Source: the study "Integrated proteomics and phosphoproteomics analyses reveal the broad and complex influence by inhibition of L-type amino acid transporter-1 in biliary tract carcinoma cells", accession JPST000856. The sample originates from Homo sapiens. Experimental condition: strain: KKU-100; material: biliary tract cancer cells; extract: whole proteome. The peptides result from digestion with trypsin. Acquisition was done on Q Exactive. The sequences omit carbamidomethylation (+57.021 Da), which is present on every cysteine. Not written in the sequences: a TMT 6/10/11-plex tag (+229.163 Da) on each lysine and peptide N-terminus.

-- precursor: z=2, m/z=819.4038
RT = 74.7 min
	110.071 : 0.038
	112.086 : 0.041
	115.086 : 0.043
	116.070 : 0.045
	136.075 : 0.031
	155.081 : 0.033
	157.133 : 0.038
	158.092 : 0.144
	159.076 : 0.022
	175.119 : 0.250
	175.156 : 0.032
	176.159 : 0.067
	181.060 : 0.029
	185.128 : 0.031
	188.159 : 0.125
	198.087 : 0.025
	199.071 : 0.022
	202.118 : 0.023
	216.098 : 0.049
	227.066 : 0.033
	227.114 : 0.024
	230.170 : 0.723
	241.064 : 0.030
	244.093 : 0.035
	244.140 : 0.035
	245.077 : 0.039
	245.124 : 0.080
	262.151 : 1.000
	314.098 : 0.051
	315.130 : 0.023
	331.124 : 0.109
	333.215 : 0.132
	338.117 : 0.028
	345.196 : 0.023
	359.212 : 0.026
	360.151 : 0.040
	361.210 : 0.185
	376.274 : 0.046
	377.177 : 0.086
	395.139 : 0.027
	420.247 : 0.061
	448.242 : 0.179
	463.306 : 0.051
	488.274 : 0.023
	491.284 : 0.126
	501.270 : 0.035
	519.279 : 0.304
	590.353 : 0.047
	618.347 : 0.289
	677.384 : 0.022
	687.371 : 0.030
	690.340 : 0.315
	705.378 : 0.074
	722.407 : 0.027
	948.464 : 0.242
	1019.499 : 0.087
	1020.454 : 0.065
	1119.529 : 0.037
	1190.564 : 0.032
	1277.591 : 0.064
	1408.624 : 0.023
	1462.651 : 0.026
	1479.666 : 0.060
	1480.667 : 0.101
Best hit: MSAVSQDAIEDSR
Confidence: high, 99%
Molecular formula: C63[13C]4H113N18[15N]O26S
Calculated mass: 1636.7929 Da
Error: +0.1 ppm
Explained intensity: 83%
Backbone bonds with an ion: 10 of 12
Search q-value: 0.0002
Observed mass: 1636.793 Da
Fragment annotation:
y1 175.119
y2 262.151
y3 377.177
y6 690.340
y9 1020.454
y10 1119.529
y11 1190.564
y12 1277.591
b1 361.210
b2 448.242
b3 519.279
b4 618.347
b5 705.378
b7 948.464
b8 1019.499
y1-NH3 158.092
y2-H2O 244.140
y2-NH3 245.124
y3-NH3 360.151
b3-H2O 501.270
b5-H2O 687.371
a1 333.215
a2 420.247
a3 491.284
a4 590.353
a5 677.384
internal AI-CO 157.133
internal SA 159.076
internal AI 185.128
internal SQ-H2O 198.087
internal SQ 216.098
internal ED-H2O 227.066
internal QD 244.093
internal ED 245.077
internal QDA 315.130
internal SQD 331.124
imm(R-NH3) 112.086
cleaved tag 230.170